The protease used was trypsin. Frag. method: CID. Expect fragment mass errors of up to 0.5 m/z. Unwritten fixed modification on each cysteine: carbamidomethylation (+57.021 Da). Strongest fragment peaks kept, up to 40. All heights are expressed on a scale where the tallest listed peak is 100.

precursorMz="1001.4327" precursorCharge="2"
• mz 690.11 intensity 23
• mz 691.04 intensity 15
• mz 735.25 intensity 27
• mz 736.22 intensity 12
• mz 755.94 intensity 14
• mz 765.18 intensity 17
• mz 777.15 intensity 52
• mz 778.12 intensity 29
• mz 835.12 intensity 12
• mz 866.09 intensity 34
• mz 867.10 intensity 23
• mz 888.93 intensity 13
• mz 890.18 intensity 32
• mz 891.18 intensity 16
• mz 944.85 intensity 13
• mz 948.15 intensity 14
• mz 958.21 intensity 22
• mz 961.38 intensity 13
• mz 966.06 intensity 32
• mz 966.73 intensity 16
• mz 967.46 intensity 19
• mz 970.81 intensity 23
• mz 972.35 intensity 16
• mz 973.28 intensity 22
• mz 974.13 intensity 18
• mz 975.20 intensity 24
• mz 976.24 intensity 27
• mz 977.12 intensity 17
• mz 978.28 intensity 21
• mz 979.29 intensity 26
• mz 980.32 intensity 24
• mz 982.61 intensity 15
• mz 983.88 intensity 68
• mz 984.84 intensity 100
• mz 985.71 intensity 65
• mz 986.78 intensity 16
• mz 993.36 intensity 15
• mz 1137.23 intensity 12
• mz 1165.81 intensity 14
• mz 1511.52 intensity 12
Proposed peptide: YAVYDYDFVTSENCQK, probability 0.50; alternatively something else, probability 0.50
Explained peaks: 866.09 [y7], 890.18 [b7], 867.10 [y7 isotope], 765.18 [y6], 891.18 [b7 isotope]